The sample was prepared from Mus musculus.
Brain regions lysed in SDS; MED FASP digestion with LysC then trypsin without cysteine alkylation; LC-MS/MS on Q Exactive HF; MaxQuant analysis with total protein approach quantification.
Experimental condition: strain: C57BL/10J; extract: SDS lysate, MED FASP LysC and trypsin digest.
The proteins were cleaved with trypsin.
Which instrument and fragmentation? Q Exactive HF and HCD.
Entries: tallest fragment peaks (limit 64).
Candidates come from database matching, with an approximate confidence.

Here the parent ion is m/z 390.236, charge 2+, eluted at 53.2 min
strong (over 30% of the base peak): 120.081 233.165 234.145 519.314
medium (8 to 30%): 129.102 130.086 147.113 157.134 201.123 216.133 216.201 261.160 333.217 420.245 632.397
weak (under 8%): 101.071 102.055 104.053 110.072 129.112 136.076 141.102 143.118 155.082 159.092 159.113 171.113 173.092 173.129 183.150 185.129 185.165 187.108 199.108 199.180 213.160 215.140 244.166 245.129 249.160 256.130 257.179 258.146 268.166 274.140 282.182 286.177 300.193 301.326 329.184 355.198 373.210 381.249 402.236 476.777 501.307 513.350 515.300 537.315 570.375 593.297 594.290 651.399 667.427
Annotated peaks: imm. F at 120.081, y1-H2O at 129.102, y1-NH3 at 130.086, y1 at 147.113, int. VS-CO at 159.113, int. LV-CO at 185.165, int. VS at 187.108, int. LV at 213.160, y2-H2O at 216.133, a2 at 233.165, y2 at 234.145, int. SVS-H2O at 256.130, b2 at 261.160, int. VSV-H2O at 268.166, int. SVS at 274.140, int. LVS-H2O at 282.182, int. VSV at 286.177, int. LVS at 300.193, int. VSVS at 373.210, y4-H2O at 402.236, y4 at 420.245, y5-H2O at 501.307, y5 at 519.314, y6 at 632.397
Leading candidate: FLVSVSK
Match confidence: 99%
Modifications: none
Elemental formula: C37H62N8O10
Backbone bonds with an ion: 5 of 6
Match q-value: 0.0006
Organism: Mus musculus
Neutral mass: 778.457 Da